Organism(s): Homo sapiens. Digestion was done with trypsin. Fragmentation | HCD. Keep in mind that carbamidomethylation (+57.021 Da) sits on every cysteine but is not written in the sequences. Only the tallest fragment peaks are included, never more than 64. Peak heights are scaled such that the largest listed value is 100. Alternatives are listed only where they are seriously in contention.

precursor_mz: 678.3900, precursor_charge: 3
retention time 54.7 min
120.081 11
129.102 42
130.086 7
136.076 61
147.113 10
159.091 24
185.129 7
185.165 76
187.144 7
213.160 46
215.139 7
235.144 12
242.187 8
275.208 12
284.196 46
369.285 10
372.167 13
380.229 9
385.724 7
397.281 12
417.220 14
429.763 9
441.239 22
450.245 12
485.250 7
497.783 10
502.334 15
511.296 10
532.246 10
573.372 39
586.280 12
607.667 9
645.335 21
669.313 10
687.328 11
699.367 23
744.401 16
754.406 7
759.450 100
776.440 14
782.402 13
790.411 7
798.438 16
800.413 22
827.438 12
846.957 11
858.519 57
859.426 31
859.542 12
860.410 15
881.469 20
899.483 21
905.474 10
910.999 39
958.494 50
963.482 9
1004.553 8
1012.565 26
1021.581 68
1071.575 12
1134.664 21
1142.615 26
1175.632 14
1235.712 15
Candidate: VIKDENVTLYVWANLKK (prob. 0.90)
Mods: none
Chemical formula: C95H153N23O26
Matched intensity: 67%
Backbone bonds with an ion: 12 of 16
Protein match: Dynein axonemal intermediate chain 7 (DNAI7, Q6TDU7)
Position in protein: 205-221
Protein's organism: Homo sapiens
Measured neutral mass: 2032.148 Da
Residues the ladder does not order: V1-I2, D4-N6, N14-L15
Annotated peaks:
  759.450 y6
  185.165 a2
  1021.581 y8
  136.076 immonium Y
  858.519 y7
  213.160 b2
  129.102 y1-H2O
  910.999 y15²⁺
  573.372 y5
  1012.565 b9
  159.091 immonium W
  699.367 b6
  441.239 b8-H2O²⁺
  1134.664 y9
  899.483 b8
  881.469 b8-H2O
  798.438 b7
  1235.712 y10
  502.334 y4
  1175.632 b10
  372.167 int(WAN)
  450.245 b8²⁺
  275.208 y2
  846.957 y14²⁺
  147.113 y1
  497.783 b9-H2O²⁺
  511.296 y8²⁺
  429.763 y7²⁺
  607.667 y15³⁺
  380.229 y6²⁺
  242.187 int(IK)
  1004.553 y8-NH3
  187.144 int(TL-CO)
  215.139 int(TL)
  485.250 int(WANL)
  130.086 y1-NH3